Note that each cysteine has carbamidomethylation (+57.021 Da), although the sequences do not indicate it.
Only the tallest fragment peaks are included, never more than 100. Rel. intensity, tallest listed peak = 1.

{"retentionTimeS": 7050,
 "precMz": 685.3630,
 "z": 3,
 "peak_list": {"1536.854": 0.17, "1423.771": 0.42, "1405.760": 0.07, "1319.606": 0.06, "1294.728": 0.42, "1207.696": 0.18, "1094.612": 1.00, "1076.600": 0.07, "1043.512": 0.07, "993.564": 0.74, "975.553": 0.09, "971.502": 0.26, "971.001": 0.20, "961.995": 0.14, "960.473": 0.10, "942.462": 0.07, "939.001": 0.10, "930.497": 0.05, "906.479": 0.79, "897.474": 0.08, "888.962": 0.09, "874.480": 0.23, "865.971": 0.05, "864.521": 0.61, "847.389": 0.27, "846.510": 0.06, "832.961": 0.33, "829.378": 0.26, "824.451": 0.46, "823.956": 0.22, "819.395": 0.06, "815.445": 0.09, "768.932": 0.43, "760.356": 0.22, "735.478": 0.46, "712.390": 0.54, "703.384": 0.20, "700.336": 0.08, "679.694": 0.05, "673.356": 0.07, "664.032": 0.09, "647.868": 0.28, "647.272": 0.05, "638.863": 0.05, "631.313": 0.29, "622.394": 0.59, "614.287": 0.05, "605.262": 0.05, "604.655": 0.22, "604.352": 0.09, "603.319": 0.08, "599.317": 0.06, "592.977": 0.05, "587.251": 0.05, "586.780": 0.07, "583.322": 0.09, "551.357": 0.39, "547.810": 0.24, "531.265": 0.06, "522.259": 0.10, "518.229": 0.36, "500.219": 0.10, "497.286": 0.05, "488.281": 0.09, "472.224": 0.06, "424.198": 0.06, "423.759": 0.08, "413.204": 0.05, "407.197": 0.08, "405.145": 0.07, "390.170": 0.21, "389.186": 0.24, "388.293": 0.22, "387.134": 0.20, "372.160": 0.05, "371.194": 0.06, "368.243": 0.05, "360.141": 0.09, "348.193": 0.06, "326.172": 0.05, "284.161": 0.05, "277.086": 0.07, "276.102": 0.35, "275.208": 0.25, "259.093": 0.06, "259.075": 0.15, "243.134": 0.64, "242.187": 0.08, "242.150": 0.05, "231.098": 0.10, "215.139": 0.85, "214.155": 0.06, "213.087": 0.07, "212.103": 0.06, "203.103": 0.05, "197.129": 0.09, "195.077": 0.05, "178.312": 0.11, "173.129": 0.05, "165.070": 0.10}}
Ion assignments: 275.208 y2, 388.293 y3, 551.357 y4, 622.394 y5, 735.478 y6, 368.243 y6²⁺, 864.521 y7, 993.564 y8, 497.286 y8²⁺, 1094.612 y9, 547.810 y9²⁺, 1207.696 y10, 604.352 y10²⁺, 1294.728 y11, 647.868 y11²⁺, 1423.771 y12, 712.390 y12²⁺, 1536.854 y13, 768.932 y13²⁺, 832.961 y14²⁺, 906.479 y15²⁺, 604.655 y15³⁺, 971.001 y16²⁺, 243.134 b2, 390.170 b3, 518.229 b4, 631.313 b5, 760.356 b6, 847.389 b7, 960.473 b8, 1319.606 b11, 846.510 y7-H2O, 423.759 y7-H2O²⁺, 975.553 y8-H2O, 488.281 y8-H2O²⁺, 1076.600 y9-H2O, 638.863 y11-H2O²⁺, 1405.760 y12-H2O, 703.384 y12-H2O²⁺, 823.956 y14-H2O²⁺, 824.451 y14-NH3²⁺, 874.480 y15-CH4SO²⁺, 897.474 y15-H2O²⁺, 939.001 y16-CH4SO²⁺, 961.995 y16-H2O²⁺, 326.172 b3-CH4SO, 372.160 b3-H2O, 500.219 b4-H2O, 614.287 b5-NH3, 829.378 b7-H2O, 942.462 b8-H2O, 1043.512 b9-H2O, 215.139 a2, 603.319 a5, 819.395 a7, 664.032 parent-CH4SO³⁺, 679.694 parent-NH3³⁺, 203.103 int. TE-CO, 213.087 int. TE-H2O, 214.155 int. QI-CO, 231.098 int. TE, 242.150 int. QI, 242.187 int. LK, 259.075 int. EM(ox)-H2O, 259.093 int. EE, 276.102 int. M(ox)Q, 277.086 int. EM(ox), 348.193 int. LAY, 360.141 int. TEE, 371.194 int. QIE, 387.134 int. EM(ox)Q-H2O, 389.186 int. M(ox)QI, 405.145 int. EM(ox)Q, 971.502 y16²⁺+i
Ranked matches:
#1 LEM(ox)QIESLTEELAYLKK: 0.99
PTMs: oxidation on M3 | Elemental formula: C91H152N20O31S | Calculated monoisotopic mass: 2053.0653 Da | Share of listed intensity explained: 90% | Termini: one end was not made by the enzyme

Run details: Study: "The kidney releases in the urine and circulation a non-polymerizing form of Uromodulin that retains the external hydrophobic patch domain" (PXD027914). Species sampled: Homo sapiens. Sample details: method: Orbitrap Fusion Lumos, trypsin digest, EThcD. Proteins were cut into peptides with trypsin. Fragmentation was carried out by HCD.